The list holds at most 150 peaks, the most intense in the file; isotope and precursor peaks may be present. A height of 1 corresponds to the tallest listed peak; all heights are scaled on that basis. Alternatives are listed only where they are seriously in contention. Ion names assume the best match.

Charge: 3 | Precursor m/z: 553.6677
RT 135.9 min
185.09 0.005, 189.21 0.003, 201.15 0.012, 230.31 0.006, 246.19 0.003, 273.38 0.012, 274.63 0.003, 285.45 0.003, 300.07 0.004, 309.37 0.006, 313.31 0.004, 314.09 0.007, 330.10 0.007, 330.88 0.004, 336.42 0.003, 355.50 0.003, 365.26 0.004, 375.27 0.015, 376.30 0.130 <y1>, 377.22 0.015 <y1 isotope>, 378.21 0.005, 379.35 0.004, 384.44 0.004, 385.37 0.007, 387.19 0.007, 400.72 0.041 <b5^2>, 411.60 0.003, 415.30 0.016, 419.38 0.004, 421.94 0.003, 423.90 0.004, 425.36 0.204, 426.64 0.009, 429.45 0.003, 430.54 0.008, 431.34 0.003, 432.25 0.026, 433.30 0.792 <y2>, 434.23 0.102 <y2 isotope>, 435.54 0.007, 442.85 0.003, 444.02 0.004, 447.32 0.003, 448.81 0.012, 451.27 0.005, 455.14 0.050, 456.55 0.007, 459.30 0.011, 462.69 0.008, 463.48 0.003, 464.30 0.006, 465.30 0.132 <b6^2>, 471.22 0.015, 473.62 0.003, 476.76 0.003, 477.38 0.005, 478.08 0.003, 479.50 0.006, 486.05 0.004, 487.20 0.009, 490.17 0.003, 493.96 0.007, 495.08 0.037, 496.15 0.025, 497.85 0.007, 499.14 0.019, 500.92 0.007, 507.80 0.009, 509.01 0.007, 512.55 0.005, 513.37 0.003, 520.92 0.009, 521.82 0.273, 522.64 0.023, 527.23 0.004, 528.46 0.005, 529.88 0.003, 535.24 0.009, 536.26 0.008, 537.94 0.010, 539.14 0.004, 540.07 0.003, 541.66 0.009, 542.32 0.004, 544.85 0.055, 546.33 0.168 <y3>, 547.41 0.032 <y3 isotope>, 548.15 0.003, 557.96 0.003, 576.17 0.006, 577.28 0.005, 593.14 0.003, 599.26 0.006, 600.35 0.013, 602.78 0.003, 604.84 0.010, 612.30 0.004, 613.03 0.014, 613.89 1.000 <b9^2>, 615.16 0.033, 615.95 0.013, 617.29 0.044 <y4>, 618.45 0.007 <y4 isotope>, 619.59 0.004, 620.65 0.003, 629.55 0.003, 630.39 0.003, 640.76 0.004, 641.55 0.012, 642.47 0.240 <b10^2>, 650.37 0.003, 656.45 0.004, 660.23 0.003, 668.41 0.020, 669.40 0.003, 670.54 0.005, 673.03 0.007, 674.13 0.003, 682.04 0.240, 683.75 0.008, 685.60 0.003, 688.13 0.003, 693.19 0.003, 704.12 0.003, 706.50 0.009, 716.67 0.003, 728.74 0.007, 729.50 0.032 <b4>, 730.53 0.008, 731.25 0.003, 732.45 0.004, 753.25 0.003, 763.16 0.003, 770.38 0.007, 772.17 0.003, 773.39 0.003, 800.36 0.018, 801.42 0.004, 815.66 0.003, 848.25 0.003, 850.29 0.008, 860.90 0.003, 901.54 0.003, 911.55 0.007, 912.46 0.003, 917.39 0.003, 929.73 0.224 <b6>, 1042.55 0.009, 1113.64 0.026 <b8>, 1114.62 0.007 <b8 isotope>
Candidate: [+229.1629]-AWLEAELALGK[+229.1629]
How sure: very high, 99%
Modified residues: a TMT 6/10/11-plex tag on the N-terminus and a TMT 6/10/11-plex tag on K11 | Chemical formula: C72[13C]8H129N15[15N]2O20 | Precursor error: +0.2 ppm | Observed mass: 1657.981 Da

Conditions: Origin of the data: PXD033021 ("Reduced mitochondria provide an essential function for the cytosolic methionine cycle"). The sample was taken from Paratrimastix pyriformis. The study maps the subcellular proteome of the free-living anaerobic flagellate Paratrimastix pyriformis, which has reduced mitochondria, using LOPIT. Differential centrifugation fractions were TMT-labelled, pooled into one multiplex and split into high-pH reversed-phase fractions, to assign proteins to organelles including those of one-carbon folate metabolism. Conditions of this sample: material: cells; tmt channels: differential centrifugation subcellular fractions (LOPIT). The protease used was trypsin. The measurements used Orbitrap Fusion as the mass spectrometer and CID for fragmentation. Fragment masses are of low resolution, good to about 0.5 m/z.